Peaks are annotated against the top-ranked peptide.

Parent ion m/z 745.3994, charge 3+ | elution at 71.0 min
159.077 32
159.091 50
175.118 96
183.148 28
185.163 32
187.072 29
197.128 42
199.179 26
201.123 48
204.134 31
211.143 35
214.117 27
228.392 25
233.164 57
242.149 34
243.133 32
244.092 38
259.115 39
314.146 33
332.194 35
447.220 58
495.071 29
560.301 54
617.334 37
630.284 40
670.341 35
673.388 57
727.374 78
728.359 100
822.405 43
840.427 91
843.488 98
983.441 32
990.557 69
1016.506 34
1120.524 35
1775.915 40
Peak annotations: {"y2+ +GK": 204.134, "y3+ +Q": 332.194, "y4+ +D": 447.220, "y5+ +L": 560.301, "y6+ +L": 673.388, "y8+ +GI": 843.488, "y9+ +F": 990.557, "b3+ +QQG": 314.146, "b6+ +QTS": 630.284, "b8+ +PL": 840.427, "b8-H2O+": 822.405}
Best candidate: QQGQTSPLLQYFGILLDQGK
Confidence: very high
Share of listed intensity explained: 36%
Bond coverage: 10 of 19
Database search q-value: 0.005
Measured neutral mass: 2233.176 Da
Residues whose order the peaks leave open: Q1-G3, Q4-S6, P7-L8, L9-Y11, G13-I14, G19-K20

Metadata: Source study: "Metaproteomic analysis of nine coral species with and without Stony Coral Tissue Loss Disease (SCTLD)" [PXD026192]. The sample: organism: Dichocoenia stokesii; material: coral nubbin (tissue with skeleton). The proteins had been digested by trypsin. Instrument = Orbitrap Fusion Lumos.